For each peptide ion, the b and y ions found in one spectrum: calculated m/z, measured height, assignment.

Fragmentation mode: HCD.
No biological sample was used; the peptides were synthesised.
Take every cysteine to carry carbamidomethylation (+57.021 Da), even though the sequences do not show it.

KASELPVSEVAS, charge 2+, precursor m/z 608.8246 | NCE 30
106.050,0.09 <y1>
177.087,0.32 <y2>
200.139,0.01 <b2>
276.155,0.03 <y3>
287.171,0.01 <b3>
313.679,0.11 <b6²⁺>
363.213,0.05 <b7²⁺>
406.729,0.05 <b8²⁺>
416.214,0.04 <b4>
471.251,0.16 <b9²⁺>
492.230,0.01 <y5>
520.785,0.10 <b10²⁺>
529.298,0.30 <b5>
556.303,0.03 <b11²⁺>
591.298,0.02 <y6>
626.351,0.03 <b6>
688.351,0.08 <y7>
725.419,0.27 <b7>
812.451,0.13 <b8>
941.494,1.00 <b9>
1040.562,0.36 <b10>
1111.599,0.02 <b11>

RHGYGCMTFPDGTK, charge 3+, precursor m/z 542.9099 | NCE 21
147.113,0.03 <y1>
259.134,0.03 <y5²⁺>
294.167,0.04 <b2>
305.182,0.17 <y3>
332.669,0.09 <y6²⁺>
351.189,0.02 <b3>
366.156,0.71 <b6²⁺>
383.193,0.11 <y7²⁺>
420.209,0.02 <y4>
431.676,0.48 <b7²⁺>
448.713,0.12 <y8²⁺>
482.200,0.72 <b8²⁺>
514.252,0.08 <b4>
517.262,1.00 <y5>
528.728,0.10 <y9²⁺>
555.734,0.31 <b9²⁺>
571.274,0.11 <b5>
638.770,0.03 <y11²⁺>
661.774,0.13 <b11²⁺>
664.330,0.76 <y6>
667.281,0.03 <y12²⁺>
731.304,0.41 <b6>
765.378,0.94 <y7>
862.345,0.14 <b7>
896.418,0.40 <y8>
963.392,0.12 <b8>
1110.461,0.02 <b9>

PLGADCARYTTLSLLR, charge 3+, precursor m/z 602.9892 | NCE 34
175.119,0.13 <y1>
211.144,0.10 <b2>
268.166,0.03 <b3>
288.203,0.01 <y2>
488.319,0.03 <y4>
597.354,0.02 <y10²⁺>
601.403,0.02 <y5>
677.369,0.20 <y11²⁺>
702.451,0.02 <y6>
734.882,0.06 <y12²⁺>
770.401,0.06 <y13²⁺>
798.912,1.00 <y14²⁺>
803.499,0.04 <y7>
855.454,0.50 <y15²⁺>
966.562,0.03 <y8>

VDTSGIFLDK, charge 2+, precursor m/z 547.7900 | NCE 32
147.113,0.13 <y1>
215.103,1.00 <b2>
262.140,0.34 <y2>
316.150,0.11 <b3>
375.224,0.30 <y3>
390.219,0.02 <y7²⁺>
440.742,0.03 <y8²⁺>
460.204,0.02 <b5>
522.292,0.48 <y4>
635.376,0.09 <y5>
692.398,0.42 <y6>
779.430,0.40 <y7>
880.477,0.66 <y8>
995.504,0.45 <y9>

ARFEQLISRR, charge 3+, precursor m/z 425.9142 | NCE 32
175.119,1.00 <y1>
228.146,0.11 <b2>
266.172,0.11 <y4²⁺>
316.661,0.11 <b5²⁺>
322.714,0.05 <y5²⁺>
375.214,0.11 <b3>
386.743,0.24 <y6²⁺>
418.252,0.24 <y3>
451.264,0.16 <y7²⁺>
504.257,0.58 <b4>
524.799,0.87 <y8²⁺>
531.336,0.16 <y4>
551.312,0.08 <b9²⁺>
632.315,0.68 <b5>
644.420,0.05 <y5>
745.399,0.29 <b6>

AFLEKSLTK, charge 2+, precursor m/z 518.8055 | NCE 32
147.113,0.21 <y1>
219.113,0.69 <b2>
248.160,0.14 <y2>
332.197,0.11 <b3>
353.211,0.01 <y6²⁺>
361.245,0.06 <y3>
409.753,0.48 <y7²⁺>
448.277,0.24 <y4>
461.239,0.04 <b4>
483.287,0.47 <y8²⁺>
576.372,0.35 <y5>
589.334,0.02 <b5>
676.366,0.04 <b6>
705.414,0.73 <y6>
789.451,0.03 <b7>
818.498,1.00 <y7>
890.498,0.04 <b8>
965.567,0.05 <y8>

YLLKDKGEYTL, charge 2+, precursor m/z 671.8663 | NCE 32
132.102,0.15 <y1>
233.150,0.53 <y2>
277.155,1.00 <b2>
390.239,0.07 <b3>
474.263,0.06 <b8²⁺>
477.251,0.07 <y8²⁺>
533.793,0.20 <y9²⁺>
555.795,0.07 <b9²⁺>
590.335,0.10 <y10²⁺>
606.319,0.12 <b10²⁺>
633.361,0.09 <b5>
710.372,0.16 <y6>
761.456,0.04 <b6>
818.477,0.03 <b7>
825.399,0.33 <y7>
947.520,0.33 <b8>
953.494,0.59 <y8>
1066.578,0.61 <y9>
1110.583,0.22 <b9>
1179.662,0.05 <y10>
1211.631,0.04 <b10>

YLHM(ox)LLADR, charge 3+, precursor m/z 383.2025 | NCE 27
175.119,0.34 <y1>
181.095,0.01 <y3²⁺>
237.637,0.02 <y4²⁺>
277.155,0.01 <b2>
281.128,0.05 <b4²⁺>
290.146,0.12 <y2>
337.670,0.03 <b5²⁺>
361.183,1.00 <y3>
414.214,0.14 <b3>
436.226,0.23 <y7²⁺>
474.267,0.29 <y4>
492.768,0.13 <y8²⁺>
561.249,0.16 <b4>
587.351,0.14 <y5>
674.333,0.17 <b5>
734.387,0.11 <y6>

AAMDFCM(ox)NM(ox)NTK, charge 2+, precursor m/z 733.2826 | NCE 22
143.081,0.10 <b2>
147.113,0.10 <y1>
248.160,0.07 <y2>
274.122,0.08 <b3>
362.203,0.12 <y3>
389.149,0.26 <b4>
465.678,0.04 <y7²⁺>
509.239,0.04 <y4>
536.217,0.13 <b5>
539.212,0.16 <y8²⁺>
596.725,0.25 <y9²⁺>
623.282,0.19 <y5>
662.245,1.00 <y10²⁺>
696.248,0.07 <b6>
697.764,0.13 <y11²⁺>
770.317,0.22 <y6>
843.283,0.04 <b7>
930.348,0.49 <y7>
1077.416,0.32 <y8>
1104.362,0.04 <b9>
1192.443,0.44 <y9>
1319.452,0.04 <b11>

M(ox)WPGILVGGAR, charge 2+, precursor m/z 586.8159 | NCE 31
175.119,0.01 <y1>
334.122,0.13 <b2>
360.199,0.06 <y4>
420.259,0.10 <y9²⁺>
431.175,0.02 <b3>
459.267,0.05 <y5>
572.352,0.10 <y6>
685.436,0.03 <y7>
742.457,0.08 <y8>
839.510,1.00 <y9>
1025.589,0.02 <y10>

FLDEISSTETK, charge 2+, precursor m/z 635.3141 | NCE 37
147.113,0.17 <y1>
248.160,0.70 <y2>
261.160,0.48 <b2>
376.187,0.44 <b3>
377.203,0.23 <y3>
478.251,0.33 <y4>
505.229,0.10 <b4>
565.283,0.40 <y5>
652.315,1.00 <y6>
765.399,0.39 <y7>
894.441,0.21 <y8>
1009.468,0.69 <y9>
1122.552,0.10 <y10>

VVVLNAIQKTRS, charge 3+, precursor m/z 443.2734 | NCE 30
106.050,0.04 <y1>
199.144,0.42 <b2>
262.151,0.03 <y2>
298.213,0.02 <b3>
310.180,0.01 <y5²⁺>
363.199,0.09 <y3>
366.722,0.04 <y6²⁺>
402.240,0.09 <y7²⁺>
459.262,0.38 <y8²⁺>
491.294,0.12 <y4>
515.804,0.56 <y9²⁺>
565.338,1.00 <y10²⁺>
614.872,0.19 <y11²⁺>
619.352,0.31 <y5>
732.436,0.20 <y6>
803.473,0.15 <y7>
917.516,0.30 <y8>
1030.600,0.06 <y9>

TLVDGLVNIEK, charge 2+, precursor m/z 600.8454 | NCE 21
147.113,0.04 <y1>
215.139,0.96 <b2>
276.155,0.05 <y2>
314.207,0.23 <b3>
389.239,0.02 <y3>
429.234,0.10 <b4>
486.256,0.02 <b5>
493.779,0.22 <y9²⁺>
503.282,0.10 <y4>
550.322,0.04 <y10²⁺>
599.340,0.06 <b6>
602.351,0.15 <y5>
698.408,0.03 <b7>
715.435,0.04 <y6>
772.456,0.20 <y7>
887.483,0.63 <y8>
925.535,0.02 <b9>
986.552,1.00 <y9>
1054.578,0.02 <b10>